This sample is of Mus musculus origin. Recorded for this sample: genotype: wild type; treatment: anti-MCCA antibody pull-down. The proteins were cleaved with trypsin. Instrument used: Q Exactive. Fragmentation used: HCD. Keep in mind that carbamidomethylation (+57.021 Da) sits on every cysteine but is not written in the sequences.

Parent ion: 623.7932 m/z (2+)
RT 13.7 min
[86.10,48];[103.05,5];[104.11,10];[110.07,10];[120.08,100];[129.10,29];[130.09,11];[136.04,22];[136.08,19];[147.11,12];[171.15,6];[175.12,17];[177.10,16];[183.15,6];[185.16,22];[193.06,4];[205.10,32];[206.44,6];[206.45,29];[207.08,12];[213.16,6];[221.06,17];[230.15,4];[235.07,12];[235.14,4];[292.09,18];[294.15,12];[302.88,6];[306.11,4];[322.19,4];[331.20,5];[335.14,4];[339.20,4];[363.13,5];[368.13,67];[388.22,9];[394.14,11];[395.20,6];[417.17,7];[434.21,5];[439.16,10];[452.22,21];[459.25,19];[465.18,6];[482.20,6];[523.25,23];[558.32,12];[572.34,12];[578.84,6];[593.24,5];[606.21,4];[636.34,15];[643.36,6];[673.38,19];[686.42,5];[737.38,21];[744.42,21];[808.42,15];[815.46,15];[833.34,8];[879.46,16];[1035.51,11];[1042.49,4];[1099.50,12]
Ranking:
1) FGM[+31.9898]AATLAGTM[+15.9949]K, probability 90%
Modifications: dioxidation on M3 and oxidation on M11
Chemical formula: C52H87N13O18S2
Theoretical neutral mass: 1245.5733 Da
Precursor error: -1.2 ppm
Share of listed intensity explained: 72%
Cleavages seen: 11 of 11
Taxon: Mus musculus
Observed mass: 1245.572 Da
Order taken from the database: none
Explained peaks:
ion	m/z
immonium L/I	86.10
immonium F	120.08
y1-18	129.10
y1-17	130.09
y1	147.11
a2	177.10
internal GM[+31.9898]-28	193.06
b2	205.10
internal M[+31.9898]A-28	207.08
internal GM[+31.9898]	221.06
y2-64	230.15
internal M[+31.9898]A	235.07
internal GM[+31.9898]A	292.09
y2	294.15
internal M[+31.9898]AA	306.11
y3-64	331.20
internal GM[+31.9898]AA	363.13
b3	368.13
y4-64	388.22
y3	395.20
y4-18	434.21
b4	439.16
y4	452.22
y5-64	459.25
y5	523.25
y6-64	572.34
b6-18	593.24
y6	636.34
y7-64	673.38
y7	737.38
y8-64	744.42
y8	808.42
y9-64	815.46
y9	879.46
y11-64	1035.51
y10	1042.49
y11	1099.50